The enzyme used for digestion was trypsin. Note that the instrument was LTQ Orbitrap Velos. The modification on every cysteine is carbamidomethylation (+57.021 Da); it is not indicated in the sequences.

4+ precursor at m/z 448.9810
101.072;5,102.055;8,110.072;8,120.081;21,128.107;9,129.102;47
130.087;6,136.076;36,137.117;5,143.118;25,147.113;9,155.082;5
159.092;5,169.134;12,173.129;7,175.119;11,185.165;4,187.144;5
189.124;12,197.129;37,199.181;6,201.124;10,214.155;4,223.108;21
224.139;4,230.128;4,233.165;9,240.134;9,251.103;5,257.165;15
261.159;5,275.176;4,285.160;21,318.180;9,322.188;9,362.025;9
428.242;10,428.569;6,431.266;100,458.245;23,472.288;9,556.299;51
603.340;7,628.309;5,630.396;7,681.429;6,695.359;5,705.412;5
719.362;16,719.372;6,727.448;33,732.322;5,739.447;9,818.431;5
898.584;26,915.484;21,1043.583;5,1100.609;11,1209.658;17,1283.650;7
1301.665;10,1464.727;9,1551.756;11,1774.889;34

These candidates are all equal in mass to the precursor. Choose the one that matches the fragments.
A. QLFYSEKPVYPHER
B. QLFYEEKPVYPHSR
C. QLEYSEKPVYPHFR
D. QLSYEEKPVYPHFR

D, that is, QLSYEEKPVYPHFR. Number of matched b and y ions: 2 for A, 2 for B, 10 for C and 12 for D.

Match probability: 0.99
Peak labels:
y(1) 175.119
y(2) 322.188
y(3)^2 230.128
y(4) 556.299
y(5) 719.362
y(6) 818.431
y(7) 915.484
y(7)^2 458.245
y(8) 1043.583
y(10) 1301.665
y(11) 1464.727
y(12) 1551.756
y(10)-H2O 1283.650
b(2)-H2O 224.139
b(6)-H2O 732.322
a(1) 101.072
a(2) 214.155
imm(E) 102.055
imm(H) 110.072
imm(F) 120.081
imm(Y) 136.076